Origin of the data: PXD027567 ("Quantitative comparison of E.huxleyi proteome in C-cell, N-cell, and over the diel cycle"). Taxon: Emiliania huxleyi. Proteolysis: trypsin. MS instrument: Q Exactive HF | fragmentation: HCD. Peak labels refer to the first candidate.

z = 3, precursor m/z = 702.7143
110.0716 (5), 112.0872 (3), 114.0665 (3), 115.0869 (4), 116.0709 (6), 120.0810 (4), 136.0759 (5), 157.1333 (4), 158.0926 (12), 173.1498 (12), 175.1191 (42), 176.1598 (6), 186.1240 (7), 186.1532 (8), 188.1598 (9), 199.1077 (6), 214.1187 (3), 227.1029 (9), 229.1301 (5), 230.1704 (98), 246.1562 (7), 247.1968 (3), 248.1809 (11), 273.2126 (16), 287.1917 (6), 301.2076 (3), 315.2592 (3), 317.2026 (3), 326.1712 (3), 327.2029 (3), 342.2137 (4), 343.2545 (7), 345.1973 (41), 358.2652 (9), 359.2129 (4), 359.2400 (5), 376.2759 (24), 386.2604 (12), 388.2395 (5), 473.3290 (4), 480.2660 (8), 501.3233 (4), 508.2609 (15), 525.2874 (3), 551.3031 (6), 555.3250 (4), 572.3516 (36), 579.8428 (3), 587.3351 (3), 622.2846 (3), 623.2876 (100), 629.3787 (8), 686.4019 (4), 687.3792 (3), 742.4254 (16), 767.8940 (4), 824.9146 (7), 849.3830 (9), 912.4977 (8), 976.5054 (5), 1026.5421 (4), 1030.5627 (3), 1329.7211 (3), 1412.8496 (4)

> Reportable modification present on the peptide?
Yes, modified as follows: a TMT 6/10/11-plex tag on the N-terminus and a TMT 6/10/11-plex tag on K8.

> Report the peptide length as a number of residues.
A total of 14 residues.

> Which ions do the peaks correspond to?
y1 +R at 175.1191 | y2 +A at 246.1562 | y3 +L at 359.2400 | y5 +NV at 572.3516 | y6 +D at 687.3792 | y8(2+) +NK[TMT6plex] at 579.8428 | y9(2+) +V at 629.3787 | y11(2+) +PE at 742.4254 | b1 +[TMT6plex]-D at 345.1973 | b2 +Y at 508.2609 | b3 +D at 623.2876 | b5 +PE at 849.3830 | b9(2+) at 767.8940 | b10(2+) +N at 824.9146 | y1-NH3 at 158.0926 | y2-NH3 at 229.1301 | y3-NH3 at 342.2137 | y5-NH3 at 555.3250 | a1 at 317.2026 | a2 at 480.2660 | VN-CO internal at 186.1240 | PE-CO internal at 199.1077 | VN internal at 214.1187 | PE internal at 227.1029 | PEV internal at 326.1712 | NVL internal at 327.2029 | NK[TMT6plex]D internal at 587.3351 | VNK[TMT6plex]D internal at 686.4019 | PEVNK[TMT6plex]D internal at 912.4977 | R-NH3 immonium at 112.0872 | Y immonium at 136.0759 | tag ion at 230.1704

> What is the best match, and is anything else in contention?
[TMT6plex]-DYDPEVNK[TMT6plex]DNVLAR (99%)